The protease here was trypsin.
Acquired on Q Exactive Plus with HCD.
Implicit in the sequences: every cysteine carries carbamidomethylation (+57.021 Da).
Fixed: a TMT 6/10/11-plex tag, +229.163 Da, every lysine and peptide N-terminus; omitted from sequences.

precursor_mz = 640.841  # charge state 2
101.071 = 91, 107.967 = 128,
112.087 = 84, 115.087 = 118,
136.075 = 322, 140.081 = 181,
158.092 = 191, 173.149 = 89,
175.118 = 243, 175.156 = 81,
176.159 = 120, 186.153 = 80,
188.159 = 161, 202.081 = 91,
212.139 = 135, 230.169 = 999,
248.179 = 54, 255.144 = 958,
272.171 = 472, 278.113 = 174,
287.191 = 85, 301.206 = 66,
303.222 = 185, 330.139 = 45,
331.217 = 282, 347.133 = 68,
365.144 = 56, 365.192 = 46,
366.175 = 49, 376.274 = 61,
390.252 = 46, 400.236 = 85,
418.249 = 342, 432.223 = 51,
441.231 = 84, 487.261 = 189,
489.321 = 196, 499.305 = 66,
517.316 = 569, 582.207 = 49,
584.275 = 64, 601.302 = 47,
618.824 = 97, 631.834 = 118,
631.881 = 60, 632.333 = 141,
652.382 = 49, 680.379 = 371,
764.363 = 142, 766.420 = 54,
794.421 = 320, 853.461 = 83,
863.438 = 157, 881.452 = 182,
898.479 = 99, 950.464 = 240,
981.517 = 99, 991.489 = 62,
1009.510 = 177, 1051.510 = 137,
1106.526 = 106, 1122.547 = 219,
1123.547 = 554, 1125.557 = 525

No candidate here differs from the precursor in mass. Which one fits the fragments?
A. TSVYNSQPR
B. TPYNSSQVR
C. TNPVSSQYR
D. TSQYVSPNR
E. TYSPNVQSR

Answer: A, TSVYNSQPR. Matches among the b and y ions: 15 for A, 3 for B, 3 for C, 6 for D and 3 for E.

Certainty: 99%
Labelled peaks: tag ion at 230.169; y2-NH3 at 255.144; b3 at 517.316; y2 at 272.171; b4 at 680.379; b2 at 418.249; immonium Y at 136.075; b5 at 794.421; b1 at 331.217; y1 at 175.118; y8 at 950.464; a3 at 489.321; y1-NH3 at 158.092; y4 at 487.261; a1 at 303.222; b6 at 881.452; b7 at 1009.510; int. YN at 278.113; y7 at 863.438; y6 at 764.363; p-NH3 2+ at 632.333; p-H2O 2+ at 631.834; a7 at 981.517; immonium Q at 101.071; int. NS at 202.081; immonium R-NH3 at 112.087; a6 at 853.461; int. YNS-H2O at 347.133; b3-H2O at 499.305; y5-NH3 at 584.275; int. YNS at 365.144; y7 2+ at 432.223; a4 at 652.382; y5 at 601.302; a2 at 390.252; int. NSQ at 330.139